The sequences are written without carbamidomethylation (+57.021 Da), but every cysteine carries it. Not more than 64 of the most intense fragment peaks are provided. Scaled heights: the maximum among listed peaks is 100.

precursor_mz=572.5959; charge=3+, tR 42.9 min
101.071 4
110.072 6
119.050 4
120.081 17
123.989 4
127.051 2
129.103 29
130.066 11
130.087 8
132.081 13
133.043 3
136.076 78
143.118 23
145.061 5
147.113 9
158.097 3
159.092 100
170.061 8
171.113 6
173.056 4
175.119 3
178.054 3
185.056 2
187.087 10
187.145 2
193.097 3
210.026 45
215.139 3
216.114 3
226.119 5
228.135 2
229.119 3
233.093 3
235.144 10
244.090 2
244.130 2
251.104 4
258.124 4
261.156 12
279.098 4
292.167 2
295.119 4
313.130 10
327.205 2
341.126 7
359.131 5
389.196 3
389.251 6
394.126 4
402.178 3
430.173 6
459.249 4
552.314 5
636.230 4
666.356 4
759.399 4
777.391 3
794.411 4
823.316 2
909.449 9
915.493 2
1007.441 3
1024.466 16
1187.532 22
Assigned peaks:
mz,ion
147.113,y1
261.156,y2
389.251,y3
552.314,y4
666.356,y5
794.411,y6
909.449,y7
1024.466,y8
1187.532,y9
173.056,b2
359.131,b3
430.173,b4
129.103,y1-H2O
130.087,y1-NH3
244.130,y2-NH3
777.391,y6-NH3
389.196,y6-NH3 2+
1007.441,y8-NH3
341.126,b3-H2O
145.061,a2
402.178,a4
143.118,int(AV-CO)
171.113,int(AV)
251.104,int(YD-CO)
258.124,int(WA)
279.098,int(YD)
292.167,int(YK)
394.126,int(YDD)
101.071,immonium Q
136.076,immonium Y
159.092,immonium W
Candidate: N(deam)GWAVYDDQNYKNK (prob. 98%)
PTMs: deamidation on N1
Molecular formula: C76H106N20O26
Precursor mass error: +4.2 ppm
Intensity explained: 66%
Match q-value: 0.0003

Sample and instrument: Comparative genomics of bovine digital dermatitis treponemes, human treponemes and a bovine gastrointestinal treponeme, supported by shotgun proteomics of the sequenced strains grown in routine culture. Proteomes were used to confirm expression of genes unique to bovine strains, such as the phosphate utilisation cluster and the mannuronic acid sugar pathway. Enzyme used for proteolysis: trypsin. The experiment used Q Exactive as its mass spectrometer.